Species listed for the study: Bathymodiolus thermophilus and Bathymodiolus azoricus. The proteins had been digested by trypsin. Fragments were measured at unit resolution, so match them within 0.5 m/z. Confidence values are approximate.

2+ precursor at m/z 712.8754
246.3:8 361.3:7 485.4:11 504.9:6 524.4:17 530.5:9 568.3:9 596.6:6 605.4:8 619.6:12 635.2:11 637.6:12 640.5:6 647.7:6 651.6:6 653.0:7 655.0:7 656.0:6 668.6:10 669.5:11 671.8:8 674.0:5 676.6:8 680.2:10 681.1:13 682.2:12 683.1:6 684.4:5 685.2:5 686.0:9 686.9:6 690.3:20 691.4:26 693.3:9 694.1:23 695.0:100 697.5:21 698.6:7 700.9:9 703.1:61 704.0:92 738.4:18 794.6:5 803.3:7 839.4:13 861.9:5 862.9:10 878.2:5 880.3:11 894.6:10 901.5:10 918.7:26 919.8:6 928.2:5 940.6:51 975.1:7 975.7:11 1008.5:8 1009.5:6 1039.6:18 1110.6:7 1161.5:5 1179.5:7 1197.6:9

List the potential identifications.
INSAVTTTIYDAR [99%]

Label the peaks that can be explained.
[(704.0, "precursor-H2O++"), (940.6, "y8"), (738.4, "y6"), (1039.6, "y9"), (524.4, "y4"), (839.4, "y7"), (637.6, "y5"), (669.5, "b7-H2O"), (485.4, "b5"), (901.5, "b9"), (568.3, "b6-H2O"), (1197.6, "y11"), (246.3, "y2"), (361.3, "y3"), (1110.6, "y10"), (1161.5, "b11-H2O")]

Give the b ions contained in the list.
b5 and b9.

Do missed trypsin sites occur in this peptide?
There are none.

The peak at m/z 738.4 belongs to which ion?
m/z 738.4 is assigned as y6, that is, the last 6 residues (TIYDAR), charge 1+.